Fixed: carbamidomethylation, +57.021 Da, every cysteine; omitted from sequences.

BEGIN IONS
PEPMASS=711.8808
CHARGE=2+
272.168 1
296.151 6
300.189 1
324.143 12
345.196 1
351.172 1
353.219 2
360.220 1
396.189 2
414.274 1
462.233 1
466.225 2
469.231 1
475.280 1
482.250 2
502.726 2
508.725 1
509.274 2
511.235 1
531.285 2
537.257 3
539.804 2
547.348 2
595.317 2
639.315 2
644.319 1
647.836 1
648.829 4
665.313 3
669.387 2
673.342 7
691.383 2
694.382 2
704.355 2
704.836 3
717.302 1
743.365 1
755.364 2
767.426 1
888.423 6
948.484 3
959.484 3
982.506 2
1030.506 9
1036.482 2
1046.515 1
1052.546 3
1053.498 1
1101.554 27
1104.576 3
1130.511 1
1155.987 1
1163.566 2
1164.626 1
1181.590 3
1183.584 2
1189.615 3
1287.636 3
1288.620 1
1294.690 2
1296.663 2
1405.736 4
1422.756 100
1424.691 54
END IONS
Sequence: KLEAQVQELQSK and a sodium ion in place of a proton (+21.982 Da), position not fixed by the fragments
Estimated confidence: uncertain
Peaks accounted for: 475.280: y4; 1052.546: y9; 1181.590: y10; 647.836: y11++; 669.387: b6; 948.484: b8; 531.285: b9++; 1189.615: b10; 595.317: b10++; 482.250: y8-H2O++; 1163.566: y10-H2O; 639.315: y11-NH3++; 353.219: b3-H2O; 466.225: b8-NH3++; 1422.756: precursor

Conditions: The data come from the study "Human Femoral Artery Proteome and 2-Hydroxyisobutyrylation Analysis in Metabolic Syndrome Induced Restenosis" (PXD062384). Biological source: Homo sapiens. Protein digestion was performed with trypsin. The instrument in this experiment was timsTOF Pro. Fragments with a clear isotope pattern were recalculated as singly charged ions.